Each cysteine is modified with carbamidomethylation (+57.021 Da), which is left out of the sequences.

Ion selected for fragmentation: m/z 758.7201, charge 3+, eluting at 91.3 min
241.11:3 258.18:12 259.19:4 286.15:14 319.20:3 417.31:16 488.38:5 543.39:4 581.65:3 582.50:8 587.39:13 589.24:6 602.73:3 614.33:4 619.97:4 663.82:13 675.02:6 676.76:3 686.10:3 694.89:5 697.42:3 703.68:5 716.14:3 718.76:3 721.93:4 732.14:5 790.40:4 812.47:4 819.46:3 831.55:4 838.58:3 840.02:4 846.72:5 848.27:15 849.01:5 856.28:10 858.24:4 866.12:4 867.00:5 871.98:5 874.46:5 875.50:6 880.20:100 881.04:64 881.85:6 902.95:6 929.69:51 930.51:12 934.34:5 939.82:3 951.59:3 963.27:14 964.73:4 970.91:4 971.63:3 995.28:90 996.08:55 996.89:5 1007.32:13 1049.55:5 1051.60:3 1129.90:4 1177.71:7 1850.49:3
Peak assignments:
582.50,y4
831.55,y13++
880.20,y14++
587.39,y14+++
929.69,y15++
995.28,y16++
663.82,y16+++
286.15,b2
417.31,b3
790.40,b13++
258.18,a2
488.38,a4
Plausible peptides:
#1 WVMVPM(ox)MSLHHLTIPYFR (0.50)
#2 WVMVPMM(ox)SLHHLTIPYFR (0.40)
From protein: Alpha-1-antichymotrypsin (SERPINA3, P01011)

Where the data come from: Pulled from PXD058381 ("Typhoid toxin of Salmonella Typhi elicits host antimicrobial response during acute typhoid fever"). The material is from Homo sapiens. Plasma immunodepleted of 14 abundant proteins (MARS-14), acetone precipitated, S-Trap trypsin digestion; nanoLC (125 min gradient, C18) on Orbitrap Elite, label-free quantification with MaxQuant. Cleavage enzyme: trypsin. Fragment spectra were generated by CID and measured on LTQ Orbitrap Elite. Fragment tolerance: 0.5 m/z.